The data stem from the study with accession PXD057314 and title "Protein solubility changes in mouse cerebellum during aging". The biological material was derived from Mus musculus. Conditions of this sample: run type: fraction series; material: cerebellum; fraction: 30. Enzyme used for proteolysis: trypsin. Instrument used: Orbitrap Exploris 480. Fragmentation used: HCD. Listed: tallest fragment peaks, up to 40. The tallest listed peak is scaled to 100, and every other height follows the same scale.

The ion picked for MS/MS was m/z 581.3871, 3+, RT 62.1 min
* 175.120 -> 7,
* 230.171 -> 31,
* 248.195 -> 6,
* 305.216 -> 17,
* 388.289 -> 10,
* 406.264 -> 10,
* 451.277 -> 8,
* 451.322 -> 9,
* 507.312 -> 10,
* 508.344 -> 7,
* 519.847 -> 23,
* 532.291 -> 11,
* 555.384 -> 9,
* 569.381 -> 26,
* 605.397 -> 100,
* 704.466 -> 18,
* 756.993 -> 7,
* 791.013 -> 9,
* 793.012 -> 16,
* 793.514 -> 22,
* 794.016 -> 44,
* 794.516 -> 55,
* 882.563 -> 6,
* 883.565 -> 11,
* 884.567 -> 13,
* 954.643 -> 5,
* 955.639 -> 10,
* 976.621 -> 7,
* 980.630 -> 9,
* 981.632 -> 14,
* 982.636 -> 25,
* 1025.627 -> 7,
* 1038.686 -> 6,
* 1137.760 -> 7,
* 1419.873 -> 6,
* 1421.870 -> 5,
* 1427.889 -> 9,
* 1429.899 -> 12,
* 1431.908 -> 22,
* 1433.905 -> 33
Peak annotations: 305.216 cleaved tag, 406.264 b1, 451.322 y1, 507.312 b2, 508.344 y2, 519.847 b4^2, 569.381 b5^2, 605.397 y3, 704.466 y4, 1038.686 b4, 1137.760 b5
Candidate: (tmtpro)-TTVK(tmtpro)VPGK(tmtpro) (prob. 0.99)
Molecular formula: C61[13C]21H143N13[15N]6O20; Calculated monoisotopic mass: 1741.1283 Da; Precursor error: +6.4 ppm; Bonds covered: 6 of 7; Order taken from the database: V3-K4